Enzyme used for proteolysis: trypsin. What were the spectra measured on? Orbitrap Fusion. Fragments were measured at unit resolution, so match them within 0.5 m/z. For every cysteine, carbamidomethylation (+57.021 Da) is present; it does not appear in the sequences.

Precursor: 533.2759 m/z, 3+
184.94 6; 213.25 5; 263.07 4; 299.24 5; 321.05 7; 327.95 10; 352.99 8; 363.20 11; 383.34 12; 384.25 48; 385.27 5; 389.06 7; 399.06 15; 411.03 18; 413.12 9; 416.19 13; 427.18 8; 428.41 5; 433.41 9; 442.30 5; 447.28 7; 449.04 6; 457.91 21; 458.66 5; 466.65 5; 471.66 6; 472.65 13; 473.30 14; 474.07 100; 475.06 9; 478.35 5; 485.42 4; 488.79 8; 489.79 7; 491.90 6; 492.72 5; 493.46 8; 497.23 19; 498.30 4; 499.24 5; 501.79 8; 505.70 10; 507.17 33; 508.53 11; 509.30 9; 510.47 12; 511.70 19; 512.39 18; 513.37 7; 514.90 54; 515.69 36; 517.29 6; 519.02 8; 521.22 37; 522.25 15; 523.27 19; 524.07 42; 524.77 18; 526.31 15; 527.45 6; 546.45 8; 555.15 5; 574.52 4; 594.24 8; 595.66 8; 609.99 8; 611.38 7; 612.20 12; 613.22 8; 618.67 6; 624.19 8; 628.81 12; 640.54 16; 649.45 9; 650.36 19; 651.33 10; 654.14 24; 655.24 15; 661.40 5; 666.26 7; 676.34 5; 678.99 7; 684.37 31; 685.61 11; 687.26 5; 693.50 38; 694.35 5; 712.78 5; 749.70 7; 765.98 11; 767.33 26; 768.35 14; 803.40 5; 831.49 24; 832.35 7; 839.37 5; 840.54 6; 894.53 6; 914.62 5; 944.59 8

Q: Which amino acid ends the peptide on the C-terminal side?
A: Lysine (K).

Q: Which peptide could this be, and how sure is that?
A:
- IVEALSAFLM(ox)GSSEK 99%

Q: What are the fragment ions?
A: y7^2 (384.25) | y13^2 (693.50) | y5 (507.17) | b7 (684.37) | y7 (767.33) | b8 (831.49) | y6 (654.14) | y8^2 (457.91) | b5 (526.31) | y7 iso1 (768.35) | b8^2 (416.19) | y12^2 (628.81) | y3 (363.20) | b4 (413.12) | b10^2 (546.45) | b9 (944.59) | b8 iso1 (832.35) | b5 iso1 (527.45) | b2 (213.25)

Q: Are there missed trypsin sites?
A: The peptide contains none.

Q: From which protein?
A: Uncharacterized protein (KP509_38G046400, A0A8T2Q3I6), residues 96 to 110.

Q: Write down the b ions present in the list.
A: b2, b4, b5, b7, b8, b9 and b10.

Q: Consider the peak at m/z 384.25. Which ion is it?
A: The peak at m/z 384.25 is assigned to y7^2, which represents the last 7 residues (LMGSSEK), charge 2+.